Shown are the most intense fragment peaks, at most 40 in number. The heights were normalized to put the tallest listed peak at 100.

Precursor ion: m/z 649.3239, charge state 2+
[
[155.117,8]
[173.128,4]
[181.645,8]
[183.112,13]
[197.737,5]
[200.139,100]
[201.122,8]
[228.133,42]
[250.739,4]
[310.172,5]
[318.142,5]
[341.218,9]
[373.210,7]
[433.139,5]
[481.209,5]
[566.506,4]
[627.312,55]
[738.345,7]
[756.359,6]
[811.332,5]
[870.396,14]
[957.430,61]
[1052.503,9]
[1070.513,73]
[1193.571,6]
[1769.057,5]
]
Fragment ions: 310.172 = y2 | 627.312 = y5 | 756.359 = y6 | 870.396 = y7 | 957.430 = y8 | 1070.513 = y9 | 228.133 = b2 | 341.218 = b3 | 738.345 = y6-H2O | 1052.503 = y9-H2O | 200.139 = a2 | 173.128 = int. IS-CO | 183.112 = int. IS-H2O | 201.122 = int. IS | 318.142 = int. PGY | 481.209 = int. PGYY
Rank 1: NIISNEPGYYK [99%]
Modified residues: none; Explained intensity: 88%; Cleavages seen: 6 of 10; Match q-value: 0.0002; From protein: Putative Xaa-Pro aminopeptidase FRA1 (FRA1, Q07825); Location: 655-665; Organism: Saccharomyces cerevisiae; Precursor neutral mass: 1296.633 Da; Cleavage: one end was not made by the enzyme; Residues whose order the peaks leave open: N1-I2, P7-Y9, Y10-K11

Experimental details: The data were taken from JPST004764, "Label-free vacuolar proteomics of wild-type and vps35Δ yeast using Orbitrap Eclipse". The sample was taken from Saccharomyces cerevisiae. The study asks which proteins, especially retromer cargoes, accumulate in the vacuole when the retromer subunit Vps35 is missing. Vacuoles were isolated from wild-type and vps35 deletion budding yeast grown to stationary phase and compared by label-free proteomics. Experimental condition: strain: BY4741; material: isolated vacuoles; genotype: wild type; time: stationary phase. Proteins were cut into peptides with trypsin. Acquired on Orbitrap Eclipse with HCD.